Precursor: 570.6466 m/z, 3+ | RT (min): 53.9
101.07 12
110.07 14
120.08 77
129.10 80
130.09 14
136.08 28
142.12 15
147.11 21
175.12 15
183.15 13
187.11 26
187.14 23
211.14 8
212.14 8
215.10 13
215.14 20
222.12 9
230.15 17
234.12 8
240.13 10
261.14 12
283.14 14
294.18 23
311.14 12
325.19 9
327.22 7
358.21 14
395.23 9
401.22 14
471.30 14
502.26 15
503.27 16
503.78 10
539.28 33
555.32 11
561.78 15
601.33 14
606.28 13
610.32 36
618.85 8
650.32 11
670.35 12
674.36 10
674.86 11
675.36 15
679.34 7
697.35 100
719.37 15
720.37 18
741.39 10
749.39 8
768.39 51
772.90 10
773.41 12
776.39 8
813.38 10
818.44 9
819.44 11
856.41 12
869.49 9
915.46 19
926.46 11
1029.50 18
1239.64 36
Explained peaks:
- y1, 147.11
- y2, 294.18
- y3, 395.23
- y5, 539.28
- y6, 610.32
- y7, 697.35
- y8, 768.39
- y9, 915.46
- y10, 1029.50
- y12, 1239.64
- b2, 215.14
- b4, 471.30
- y1-18, 129.10
- y1-17, 130.09
- y7-18, 679.34
- b15-18^2, 773.41
- a2, 187.14
- internal PL-28, 183.15
- internal PL, 211.14
- internal TK-18, 212.14
- internal TK, 230.15
- internal PLN, 325.19
- internal TKQ, 358.21
- Q immonium, 101.07
- F immonium, 120.08
Proposed peptides: {"ITKQPLNFASAGSTFK": "99%"}
Modified residues: none; Calculated monoisotopic mass: 1708.9148 Da; Precursor error: +1.8 ppm; Explained intensity: 58%; Backbone bonds with an ion: 11 of 15; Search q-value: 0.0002; Organism: Clostridioides difficile; Observed mass: 1708.918 Da; Residues whose order the peaks leave open: I1-T2, K3-Q4, P5-L6, G12-S13

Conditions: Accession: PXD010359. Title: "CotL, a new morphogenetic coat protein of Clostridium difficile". The sample derives from Clostridioides difficile 630. Spore protein pellets in 8 M urea/100 mM NH4HCO3, sonicated, reduced (TCEP), alkylated (iodoacetamide), digested with Lys-C then trypsin, C18 desalted; nLC-1000 coupled to Q Exactive HF, DDA. Sample conditions: strain: 630; material: spores; extract: total spore proteins, urea 8 M. For digestion, trypsin was used. Run on Q Exactive HF, fragmented with HCD.